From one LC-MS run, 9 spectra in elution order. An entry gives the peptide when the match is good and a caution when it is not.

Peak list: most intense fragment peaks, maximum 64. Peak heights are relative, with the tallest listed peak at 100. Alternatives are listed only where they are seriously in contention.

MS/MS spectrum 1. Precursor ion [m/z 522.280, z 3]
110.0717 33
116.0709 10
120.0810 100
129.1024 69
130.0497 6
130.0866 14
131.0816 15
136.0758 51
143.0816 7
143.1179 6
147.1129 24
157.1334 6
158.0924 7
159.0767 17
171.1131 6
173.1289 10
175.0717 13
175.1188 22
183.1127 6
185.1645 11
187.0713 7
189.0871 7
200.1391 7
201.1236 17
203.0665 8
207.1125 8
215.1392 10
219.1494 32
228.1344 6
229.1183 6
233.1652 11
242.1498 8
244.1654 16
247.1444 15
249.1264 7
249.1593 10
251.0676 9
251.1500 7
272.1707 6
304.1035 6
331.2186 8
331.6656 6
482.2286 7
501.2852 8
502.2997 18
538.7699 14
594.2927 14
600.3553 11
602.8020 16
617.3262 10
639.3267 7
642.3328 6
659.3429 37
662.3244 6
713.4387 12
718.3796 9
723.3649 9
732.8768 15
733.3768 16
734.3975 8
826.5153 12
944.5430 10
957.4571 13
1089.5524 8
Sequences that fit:
1. VFLQLSVDSEDRR selected as M+1 99%
PTMs: none
Monoisotopic mass: 1562.8053 Da
Share of listed intensity explained: 36%
Bond coverage: 8 of 12
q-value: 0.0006
Precursor neutral mass: 1563.818 Da (M+1 peak)
Matched peaks: {"imm(F)": 120.0810, "y11²⁺": 659.3429, "a2": 219.1494, "y1": 175.1188, "internal-FLQL": 502.2997, "y12²⁺ 13C": 733.3768, "y10²⁺": 602.8020, "y12²⁺": 732.8768, "b2": 247.1444, "y9²⁺": 538.7699, "y10-NH3²⁺": 594.2927, "y2": 331.2186, "y1-NH3": 158.0924, "y8²⁺": 482.2286, "y5": 662.3244, "y5²⁺": 331.6656}

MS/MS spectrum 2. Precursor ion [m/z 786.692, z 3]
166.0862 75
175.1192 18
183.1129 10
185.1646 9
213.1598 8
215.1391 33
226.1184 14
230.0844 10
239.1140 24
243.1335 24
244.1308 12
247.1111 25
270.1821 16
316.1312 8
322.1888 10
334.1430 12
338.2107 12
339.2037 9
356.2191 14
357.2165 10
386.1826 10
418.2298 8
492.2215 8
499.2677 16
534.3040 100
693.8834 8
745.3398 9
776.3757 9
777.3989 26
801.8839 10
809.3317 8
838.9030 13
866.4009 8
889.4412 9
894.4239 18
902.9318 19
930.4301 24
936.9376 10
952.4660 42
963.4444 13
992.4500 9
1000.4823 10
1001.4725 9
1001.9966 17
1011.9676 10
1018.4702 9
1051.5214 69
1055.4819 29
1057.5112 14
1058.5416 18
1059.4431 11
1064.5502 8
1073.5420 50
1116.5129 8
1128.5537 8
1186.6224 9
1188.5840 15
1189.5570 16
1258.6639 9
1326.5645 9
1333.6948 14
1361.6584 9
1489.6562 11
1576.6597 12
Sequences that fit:
1. VM(+15.99)SYGAELDADHPGFTDPVYR selected as M+2 99%
PTMs: oxidation on M2
Monoisotopic mass: 2355.0478 Da
Share of listed intensity explained: 31%
Bond coverage: 10 of 20
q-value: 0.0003
Protein: phenylalanine 4-monooxygenase (PMEA_00009840, A0AAU9WQJ1)
Precursor neutral mass: 2357.054 Da (M+2 peak)
Matched peaks: {"y4": 534.3040, "y9": 1051.5214, "y19²⁺": 1055.4819, "b2": 247.1111, "y17²⁺": 930.4301, "y1": 175.1192, "y10": 1188.5840, "b3": 334.1430, "b2-CH4SO": 183.1129, "y18²⁺": 1011.9676, "y14²⁺": 801.8839, "y13²⁺": 745.3398, "y15²⁺": 866.4009, "b3-H2O": 316.1312}

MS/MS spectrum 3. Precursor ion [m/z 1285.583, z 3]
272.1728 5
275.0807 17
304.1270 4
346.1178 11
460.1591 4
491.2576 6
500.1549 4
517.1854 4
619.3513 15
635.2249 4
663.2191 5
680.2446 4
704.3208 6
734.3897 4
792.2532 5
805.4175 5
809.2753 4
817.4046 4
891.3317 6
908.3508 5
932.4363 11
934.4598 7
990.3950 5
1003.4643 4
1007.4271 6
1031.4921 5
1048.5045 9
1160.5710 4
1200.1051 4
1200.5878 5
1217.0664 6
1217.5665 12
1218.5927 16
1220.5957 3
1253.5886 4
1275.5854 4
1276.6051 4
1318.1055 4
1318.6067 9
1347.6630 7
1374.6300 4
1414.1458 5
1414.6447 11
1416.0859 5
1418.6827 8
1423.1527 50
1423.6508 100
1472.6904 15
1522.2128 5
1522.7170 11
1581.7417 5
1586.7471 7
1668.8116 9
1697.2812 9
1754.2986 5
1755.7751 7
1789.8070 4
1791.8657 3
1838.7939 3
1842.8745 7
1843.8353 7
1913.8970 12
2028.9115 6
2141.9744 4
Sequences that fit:
1. NC(+57.02)ANGYEVVPLSDYQLDASSSYAEGINEADKTQSR selected as M+3 99%
PTMs: carbamidomethylation on C2
Monoisotopic mass: 3850.7228 Da
Share of listed intensity explained: 83%
Bond coverage: 26 of 34
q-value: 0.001
Precursor neutral mass: 3853.727 Da (M+3 peak)
Matched peaks: {"y26²⁺ 13C": 1423.6508, "y26²⁺": 1423.1527, "b2": 275.0807, "y11": 1218.5927, "y5": 619.3513, "y27²⁺": 1472.6904, "b11": 1217.5665, "y18": 1913.8970, "y26-NH3²⁺": 1414.6447, "y28²⁺ 13C": 1522.7170, "b3": 346.1178, "y9": 1048.5045, "y15": 1668.8116, "y24²⁺ 13C": 1318.6067, "y13": 1418.6827, "y12": 1347.6630, "y17": 1842.8745, "y29²⁺": 1586.7471, "y8": 934.4598, "b8-NH3": 891.3317, "y4": 491.2576, "y22²⁺": 1217.0664, "y19": 2028.9115, "internal-PLSDYQ": 704.3208, "b9": 1007.4271, "y9-NH3": 1031.4921, "b7-NH3": 792.2532, "y11-H2O": 1200.5878, "y28²⁺": 1522.2128, "b9-NH3": 990.3950, "b8": 908.3508, "y26-H2O²⁺": 1414.1458, "b6-NH3": 663.2191, "y7": 805.4175, "y14": 1581.7417, "y6": 734.3897, "b5-NH3": 500.1549, "y24²⁺": 1318.1055, "b4": 460.1591, "b7": 809.2753, "b6": 680.2446, "y25²⁺": 1374.6300, "b5": 517.1854, "y20": 2141.9744}

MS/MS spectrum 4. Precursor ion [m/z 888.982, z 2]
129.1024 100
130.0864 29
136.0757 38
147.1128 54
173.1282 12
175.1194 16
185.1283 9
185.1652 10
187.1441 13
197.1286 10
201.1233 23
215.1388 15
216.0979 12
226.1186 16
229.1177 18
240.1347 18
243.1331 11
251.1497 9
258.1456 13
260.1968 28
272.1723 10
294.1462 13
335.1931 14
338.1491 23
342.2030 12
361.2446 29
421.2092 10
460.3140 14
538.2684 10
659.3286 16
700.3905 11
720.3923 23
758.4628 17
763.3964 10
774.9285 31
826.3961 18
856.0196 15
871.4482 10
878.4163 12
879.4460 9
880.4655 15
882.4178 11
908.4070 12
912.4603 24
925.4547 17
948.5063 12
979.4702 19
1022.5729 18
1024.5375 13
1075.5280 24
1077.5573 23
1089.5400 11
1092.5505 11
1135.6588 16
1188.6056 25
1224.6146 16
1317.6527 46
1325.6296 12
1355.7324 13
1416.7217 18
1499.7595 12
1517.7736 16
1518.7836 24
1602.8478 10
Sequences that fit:
1. EKYGYLTYPYLIPR selected as M+1 90%
PTMs: none
Monoisotopic mass: 1774.9294 Da
Share of listed intensity explained: 16%
Bond coverage: 7 of 13
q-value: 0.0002
Precursor neutral mass: 1775.949 Da (M+1 peak)
Matched peaks: {"imm(Y)": 136.0757, "y12": 1518.7836, "b2-H2O": 240.1347, "y8": 1022.5729, "y6": 758.4628, "y1": 175.1194, "y9": 1135.6588, "y11": 1355.7324, "b2": 258.1456, "y2": 272.1723, "b3": 421.2092}

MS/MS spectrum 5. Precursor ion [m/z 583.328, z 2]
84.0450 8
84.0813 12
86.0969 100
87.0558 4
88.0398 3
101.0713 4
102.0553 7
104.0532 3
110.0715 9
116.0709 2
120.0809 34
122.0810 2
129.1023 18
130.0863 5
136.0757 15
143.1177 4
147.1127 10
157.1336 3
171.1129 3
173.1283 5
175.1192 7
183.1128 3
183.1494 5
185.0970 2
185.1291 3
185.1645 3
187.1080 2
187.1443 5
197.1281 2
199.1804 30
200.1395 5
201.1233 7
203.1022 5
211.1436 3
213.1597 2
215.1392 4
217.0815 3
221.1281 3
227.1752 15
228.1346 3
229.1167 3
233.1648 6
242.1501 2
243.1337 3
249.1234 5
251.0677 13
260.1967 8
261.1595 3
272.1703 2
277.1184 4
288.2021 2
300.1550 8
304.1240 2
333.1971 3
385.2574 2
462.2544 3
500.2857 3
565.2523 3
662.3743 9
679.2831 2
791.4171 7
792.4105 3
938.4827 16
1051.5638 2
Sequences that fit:
1. LLFESLSDIK selected as M+1 99%
PTMs: none
Monoisotopic mass: 1163.6438 Da
Share of listed intensity explained: 68%
Bond coverage: 7 of 9
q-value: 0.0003
Precursor neutral mass: 1164.641 Da (M+1 peak)
Matched peaks: {"imm(L/I)": 86.0969, "imm(F)": 120.0809, "a2": 199.1804, "y1-H2O": 129.1023, "y8": 938.4827, "b2": 227.1752, "imm(K-NH3)": 84.0813, "y1": 147.1127, "y6": 662.3743, "imm(E-H2O)": 84.0450, "y2": 260.1967, "internal-SL": 201.1233, "imm(E)": 102.0553, "y7": 791.4171, "internal-LF-CO": 233.1648, "y1-NH3": 130.0863, "internal-FE-CO": 249.1234, "internal-SL-CO": 173.1283, "internal-FE": 277.1184, "y4": 462.2544, "internal-ES": 217.0815, "internal-DI": 229.1167, "imm(D)": 88.0398, "internal-LF": 261.1595, "internal-SL-H2O": 183.1128, "y9": 1051.5638}

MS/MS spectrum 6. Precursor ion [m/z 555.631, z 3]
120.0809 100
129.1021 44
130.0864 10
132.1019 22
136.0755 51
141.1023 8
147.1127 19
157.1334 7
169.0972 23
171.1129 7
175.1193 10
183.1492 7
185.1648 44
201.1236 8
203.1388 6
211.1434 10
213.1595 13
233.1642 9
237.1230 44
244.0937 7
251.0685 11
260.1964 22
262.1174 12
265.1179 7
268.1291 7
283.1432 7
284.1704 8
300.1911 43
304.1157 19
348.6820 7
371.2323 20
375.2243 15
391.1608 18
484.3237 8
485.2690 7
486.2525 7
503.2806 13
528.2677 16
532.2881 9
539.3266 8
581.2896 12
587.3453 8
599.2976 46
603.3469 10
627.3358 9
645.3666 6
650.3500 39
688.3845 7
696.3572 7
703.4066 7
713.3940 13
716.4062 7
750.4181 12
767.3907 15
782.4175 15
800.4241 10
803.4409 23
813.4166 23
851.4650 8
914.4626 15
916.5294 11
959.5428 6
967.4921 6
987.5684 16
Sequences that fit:
1. TYKPLFTYFQDLK selected as M+1 99%
PTMs: none
Monoisotopic mass: 1662.8657 Da
Share of listed intensity explained: 45%
Bond coverage: 9 of 12
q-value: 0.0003
Protein: Isoleucine--tRNA ligase, cytoplasmic (PMEA_00005565, A0AAU9WH07)
Precursor neutral mass: 1663.871 Da (M+1 peak)
Matched peaks: {"imm(F)": 120.0809, "imm(Y)": 136.0755, "y1-H2O": 129.1021, "a2": 237.1230, "y5": 650.3500, "y6": 813.4166, "y2": 260.1964, "y1": 147.1127, "internal-FQD": 391.1608, "y7": 914.4626, "y3": 375.2243, "y4": 503.2806, "b6": 750.4181, "b5": 603.3469, "y1-NH3": 130.0864, "y10-H2O²⁺": 627.3358, "b7": 851.4650, "b2": 265.1179, "y4-NH3": 486.2525, "y4-H2O": 485.2690}

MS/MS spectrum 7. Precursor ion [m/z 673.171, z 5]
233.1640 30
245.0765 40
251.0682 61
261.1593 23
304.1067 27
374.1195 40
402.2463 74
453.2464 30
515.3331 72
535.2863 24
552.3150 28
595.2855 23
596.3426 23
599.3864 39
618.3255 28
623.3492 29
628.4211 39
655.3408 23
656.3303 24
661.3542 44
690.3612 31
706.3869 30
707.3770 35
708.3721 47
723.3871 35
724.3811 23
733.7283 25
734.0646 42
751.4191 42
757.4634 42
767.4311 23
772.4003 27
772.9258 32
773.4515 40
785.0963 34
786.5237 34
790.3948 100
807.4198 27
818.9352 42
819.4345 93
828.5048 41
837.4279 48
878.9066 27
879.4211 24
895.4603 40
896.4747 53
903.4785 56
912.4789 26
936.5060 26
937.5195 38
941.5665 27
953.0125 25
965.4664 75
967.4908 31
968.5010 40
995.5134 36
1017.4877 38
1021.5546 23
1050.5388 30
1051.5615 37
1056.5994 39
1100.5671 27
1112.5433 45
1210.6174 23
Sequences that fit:
1. APVNAVATNGLTPLHIAAHYGHVDIAELLLNR selected as M+1 95%
PTMs: none
Monoisotopic mass: 3359.8102 Da
Share of listed intensity explained: 34%
Bond coverage: 17 of 31
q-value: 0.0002
Precursor neutral mass: 3360.819 Da (M+1 peak)
Matched peaks: {"y3": 402.2463, "y4": 515.3331, "y16²⁺": 896.4747, "y6": 757.4634, "y20³⁺": 751.4191, "y7": 828.5048, "b10": 895.4603, "y9": 1056.5994, "y5": 628.4211, "b8-NH3": 707.3770, "y21³⁺": 785.0963, "b21³⁺": 690.3612, "b5": 453.2464, "b8-H2O": 706.3869, "b7": 623.3492, "b6": 552.3150, "b24³⁺": 807.4198, "y8": 941.5665, "y17²⁺": 953.0125, "b6-NH3": 535.2863, "b24²⁺": 1210.6174, "y18²⁺": 1021.5546}

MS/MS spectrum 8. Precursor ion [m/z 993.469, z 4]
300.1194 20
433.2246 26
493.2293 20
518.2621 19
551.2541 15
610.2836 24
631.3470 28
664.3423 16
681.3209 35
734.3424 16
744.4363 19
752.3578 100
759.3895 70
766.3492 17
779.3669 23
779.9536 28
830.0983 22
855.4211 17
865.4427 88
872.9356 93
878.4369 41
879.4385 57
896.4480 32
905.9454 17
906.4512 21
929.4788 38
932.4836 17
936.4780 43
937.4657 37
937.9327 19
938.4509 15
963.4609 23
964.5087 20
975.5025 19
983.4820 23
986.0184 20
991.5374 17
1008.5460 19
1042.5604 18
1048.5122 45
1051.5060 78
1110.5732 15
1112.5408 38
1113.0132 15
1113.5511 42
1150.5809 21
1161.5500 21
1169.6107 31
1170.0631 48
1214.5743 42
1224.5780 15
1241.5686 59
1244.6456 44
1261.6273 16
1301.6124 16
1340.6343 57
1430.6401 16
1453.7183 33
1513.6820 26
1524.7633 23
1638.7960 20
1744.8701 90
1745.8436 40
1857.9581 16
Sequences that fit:
1. HETLEAAIADYSETVNELGDTANALVESEHPESEAVK selected as M+2 90%
2. HETLEAAIADYSETVN(+0.98)ELGDTANALVESEHPESEAVK selected as M+1 5%
The 1 Da shift has two readings: isotope or deamidation.
PTMs: none
Monoisotopic mass: 3967.8447 Da
Share of listed intensity explained: 54%
Bond coverage: 22 of 36
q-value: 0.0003
Precursor neutral mass: 3969.847 Da (M+2 peak)
Matched peaks for the first candidate: {"b7": 752.3578, "b8": 865.4427, "b10": 1051.5060, "y7": 759.3895, "y11": 1241.5686, "y8-H2O 13C": 879.4385, "y12": 1340.6343, "y22²⁺": 1170.0631, "y20²⁺": 1048.5122, "b9": 936.4780, "b11": 1214.5743, "y8-H2O": 878.4369, "b6": 681.3209, "y13": 1453.7183, "y8": 896.4480, "b8²⁺": 433.2246, "b14-H2O": 1513.6820, "b5": 610.2836, "y18²⁺": 963.4609, "y14": 1524.7633, "y22-NH3²⁺": 1161.5500, "y17²⁺ 13C": 906.4512, "y15": 1638.7960, "y17²⁺": 905.9454, "b14²⁺": 766.3492, "y16²⁺": 855.4211, "b7-H2O": 734.3424, "b13": 1430.6401, "b12": 1301.6124}

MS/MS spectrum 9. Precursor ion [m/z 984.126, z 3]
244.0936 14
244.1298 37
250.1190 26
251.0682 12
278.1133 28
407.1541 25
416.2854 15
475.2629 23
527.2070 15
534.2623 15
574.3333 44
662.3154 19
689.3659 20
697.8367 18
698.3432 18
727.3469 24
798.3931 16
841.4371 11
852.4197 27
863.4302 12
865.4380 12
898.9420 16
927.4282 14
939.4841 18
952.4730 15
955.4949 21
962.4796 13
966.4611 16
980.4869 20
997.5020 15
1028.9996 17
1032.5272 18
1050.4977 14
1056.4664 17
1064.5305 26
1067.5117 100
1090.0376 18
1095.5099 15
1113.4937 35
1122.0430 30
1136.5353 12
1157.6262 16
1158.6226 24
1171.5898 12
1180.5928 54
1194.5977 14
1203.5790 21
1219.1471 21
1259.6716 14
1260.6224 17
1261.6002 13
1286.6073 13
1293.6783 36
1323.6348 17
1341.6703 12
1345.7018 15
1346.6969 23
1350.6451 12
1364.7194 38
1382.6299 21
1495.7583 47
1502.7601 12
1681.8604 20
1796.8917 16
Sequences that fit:
1. SVGADNYDAM(+15.99)LDSVMALISQYDVGRDK selected as M+1 75%
2. SVGADN(+0.98)YDAM(+15.99)LDSVMALISQYDVGRDK 25%
The 1 Da shift has two readings: isotope or deamidation.
Protein: VWFA domain-containing protein (PMEA_00009234, A0AAU9WQ06)
Precursor neutral mass: 2949.356 Da (M+1 peak)
Matched peaks for the first candidate: {"y9": 1067.5117, "y10": 1180.5928, "y13": 1495.7583, "y5": 574.3333, "y12": 1364.7194, "b3": 244.1298, "y11": 1293.6783, "y20²⁺": 1122.0430, "internal-NY": 278.1133, "y7": 852.4197, "internal-NY-CO": 250.1190, "y19²⁺": 1064.5305, "internal-QYD": 407.1541, "y4": 475.2629, "y12-H2O": 1346.6969, "y17²⁺": 955.4949, "y21²⁺": 1203.5790, "y15": 1681.8604, "y6": 689.3659, "y8": 980.4869, "y19-CH4SO²⁺": 1032.5272, "y20-CH4SO²⁺": 1090.0376, "y18²⁺": 1028.9996, "y16²⁺": 898.9420, "y16": 1796.8917, "y9²⁺": 534.2623, "b6-NH3": 527.2070, "y9-NH3": 1050.4977, "internal-GAD": 244.0936, "y8-H2O": 962.4796, "y15²⁺": 841.4371}

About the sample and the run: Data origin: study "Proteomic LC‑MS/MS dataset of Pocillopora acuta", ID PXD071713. The material is from Pocillopora acuta. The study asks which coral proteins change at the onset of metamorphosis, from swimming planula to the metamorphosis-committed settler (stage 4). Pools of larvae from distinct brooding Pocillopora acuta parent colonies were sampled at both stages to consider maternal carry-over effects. Sample conditions: material: whole larvae (pool of 10); time: planula larva. Proteolytic enzyme: trypsin. For these measurements the instrument was Q Exactive HF and fragmentation was done by HCD.